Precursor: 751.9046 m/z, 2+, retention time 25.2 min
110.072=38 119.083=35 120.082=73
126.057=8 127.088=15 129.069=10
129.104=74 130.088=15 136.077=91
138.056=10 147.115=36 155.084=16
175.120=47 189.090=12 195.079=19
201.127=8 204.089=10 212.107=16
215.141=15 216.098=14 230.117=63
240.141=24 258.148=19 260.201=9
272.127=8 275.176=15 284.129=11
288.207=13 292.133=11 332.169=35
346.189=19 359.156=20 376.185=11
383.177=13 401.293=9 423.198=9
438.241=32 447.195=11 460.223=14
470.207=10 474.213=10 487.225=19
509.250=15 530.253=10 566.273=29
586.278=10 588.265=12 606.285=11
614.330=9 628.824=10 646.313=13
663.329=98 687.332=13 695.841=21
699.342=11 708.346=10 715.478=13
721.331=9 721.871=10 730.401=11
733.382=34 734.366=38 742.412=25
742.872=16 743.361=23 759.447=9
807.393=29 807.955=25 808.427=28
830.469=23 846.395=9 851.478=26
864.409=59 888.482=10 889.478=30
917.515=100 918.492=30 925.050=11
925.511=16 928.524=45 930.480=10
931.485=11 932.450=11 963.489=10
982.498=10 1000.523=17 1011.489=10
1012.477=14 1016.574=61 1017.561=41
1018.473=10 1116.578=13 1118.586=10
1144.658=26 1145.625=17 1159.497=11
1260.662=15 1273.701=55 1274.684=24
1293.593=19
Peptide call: TQEQVSDSQVLIR
Match probability: 99%
Also possible: -
Modified residues: none; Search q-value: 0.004; Taxon: Homo sapiens
Annotation: 917.515 is y8, 230.117 is b2, 1016.574 is y9, 1273.701 is y11, 175.120 is y1, 1144.658 is y10, 830.469 is y7, 359.156 is b3, 487.225 is b4, 212.107 is b2-H2O, 288.207 is y2, 628.824 is y11-NH3^2, 586.278 is b5, 401.293 is y3

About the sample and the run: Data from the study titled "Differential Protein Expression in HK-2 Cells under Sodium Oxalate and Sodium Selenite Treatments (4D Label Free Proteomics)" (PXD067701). This sample is of Homo sapiens origin. Sample details: strain: HK-2; material: cells. Protein digestion was performed with trypsin. Mass spectrometer: Q Exactive. Fragmentation method: HCD.